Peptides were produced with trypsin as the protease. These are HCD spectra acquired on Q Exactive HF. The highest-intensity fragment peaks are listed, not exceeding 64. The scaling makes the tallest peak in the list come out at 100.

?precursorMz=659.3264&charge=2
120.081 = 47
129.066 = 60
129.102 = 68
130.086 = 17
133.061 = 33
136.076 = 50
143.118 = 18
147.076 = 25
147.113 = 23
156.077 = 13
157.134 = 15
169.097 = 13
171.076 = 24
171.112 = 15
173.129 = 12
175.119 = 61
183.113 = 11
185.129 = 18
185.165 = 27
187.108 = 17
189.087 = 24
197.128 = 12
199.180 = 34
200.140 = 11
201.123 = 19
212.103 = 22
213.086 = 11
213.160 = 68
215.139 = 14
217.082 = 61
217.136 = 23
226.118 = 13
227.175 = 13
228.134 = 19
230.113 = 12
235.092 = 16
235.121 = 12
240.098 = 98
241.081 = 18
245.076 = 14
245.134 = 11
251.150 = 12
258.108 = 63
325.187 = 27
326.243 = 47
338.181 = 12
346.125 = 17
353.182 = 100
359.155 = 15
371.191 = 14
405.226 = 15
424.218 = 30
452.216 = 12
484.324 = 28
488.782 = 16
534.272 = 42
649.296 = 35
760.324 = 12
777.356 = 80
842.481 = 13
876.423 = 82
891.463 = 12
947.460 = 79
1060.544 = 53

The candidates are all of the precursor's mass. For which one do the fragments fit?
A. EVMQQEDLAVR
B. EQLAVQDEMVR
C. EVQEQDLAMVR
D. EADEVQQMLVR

The peptide is EQLAVQDEMVR (B). The number of matched b and y ions is 1 for A, 10 for B, 2 for C and 1 for D.

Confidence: high
Marked peaks: 353.182 b(3)-H2O, 240.098 b(2)-H2O, 876.423 y(7), 777.356 y(6), 947.460 y(8), 258.108 b(2), 175.119 y(1), 217.082 internal-DE-CO, 1060.544 y(9), 534.272 y(4), 649.296 y(5), 424.218 b(4)-H2O, 228.134 internal-VQ, 185.129 internal-LA, 143.118 internal-AV-CO, 241.081 b(2)-NH3, 405.226 y(3), 171.112 internal-AV, 157.134 internal-LA-CO, 371.191 b(3), 245.076 internal-DE, 760.324 y(6)-NH3, 230.113 a(2), 200.140 internal-VQ-CO